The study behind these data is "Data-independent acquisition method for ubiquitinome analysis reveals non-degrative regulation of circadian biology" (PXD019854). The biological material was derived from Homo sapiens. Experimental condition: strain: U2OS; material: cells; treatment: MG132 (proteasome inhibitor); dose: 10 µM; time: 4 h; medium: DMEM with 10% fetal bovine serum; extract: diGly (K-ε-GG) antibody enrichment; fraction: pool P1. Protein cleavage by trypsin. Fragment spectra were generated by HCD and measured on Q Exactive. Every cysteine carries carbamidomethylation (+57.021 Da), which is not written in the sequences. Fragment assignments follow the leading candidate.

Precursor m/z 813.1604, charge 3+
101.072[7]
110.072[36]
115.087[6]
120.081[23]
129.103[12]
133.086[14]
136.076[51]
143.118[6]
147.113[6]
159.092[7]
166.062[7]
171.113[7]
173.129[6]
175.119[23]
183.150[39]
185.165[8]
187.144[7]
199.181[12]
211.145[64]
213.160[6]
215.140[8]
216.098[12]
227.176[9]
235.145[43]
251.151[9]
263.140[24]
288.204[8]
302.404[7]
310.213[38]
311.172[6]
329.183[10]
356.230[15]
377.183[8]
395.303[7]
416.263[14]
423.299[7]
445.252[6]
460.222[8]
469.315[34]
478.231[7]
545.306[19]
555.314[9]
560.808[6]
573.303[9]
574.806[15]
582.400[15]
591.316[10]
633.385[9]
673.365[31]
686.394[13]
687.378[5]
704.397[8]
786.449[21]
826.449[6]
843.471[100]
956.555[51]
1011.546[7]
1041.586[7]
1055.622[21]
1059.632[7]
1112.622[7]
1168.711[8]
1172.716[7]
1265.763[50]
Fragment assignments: {"y7": 843.471, "internal IP": 211.145, "immonium Y": 136.076, "y8": 956.555, "y11": 1265.763, "a2": 235.145, "internal IP-CO": 183.150, "internal PLV": 310.213, "internal LLK[GG]": 469.315, "y5": 673.365, "b2": 263.140, "y1": 175.119, "y6": 786.449, "y9": 1055.622, "y4": 545.306, "internal LLK[GG]L": 582.400, "internal LK[GG]": 356.230, "y3": 416.263, "b6-H2O": 686.394, "internal NT": 216.098, "internal LL-CO": 199.181, "b5": 591.316, "internal NTL": 329.183, "internal LL": 227.176, "b5-H2O": 573.303, "y11++": 633.385, "b4-H2O": 460.222, "y2": 288.204, "b3": 377.183, "b6": 704.397, "y10": 1168.711, "internal LV-CO": 185.165, "internal TL": 215.140, "immonium Q": 101.072, "b4": 478.231, "b9": 1172.716, "internal IPLV": 423.299, "internal TL-CO": 187.144, "internal LG": 171.113, "b8": 1059.632, "internal LG-CO": 143.118, "internal NTL-H2O": 311.172, "y7-NH3": 826.449, "internal LV": 213.160, "b6-NH3": 687.378}
ID: YVNTLLK[GG]LIPLVLGLQEQLR (99%)
Modified residues: a diglycine remnant of ubiquitin on K7; Elemental formula: C113H193N29O30; Calculated mass: 2436.4468 Da; Mass error: +5.1 ppm; Intensity explained: 82%; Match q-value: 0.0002; Protein: Importin-13 (IPO13, O94829); Protein's organism: Homo sapiens; Neutral mass: 2436.459 Da; Order not shown by the fragments: Y1-V2, K7-L8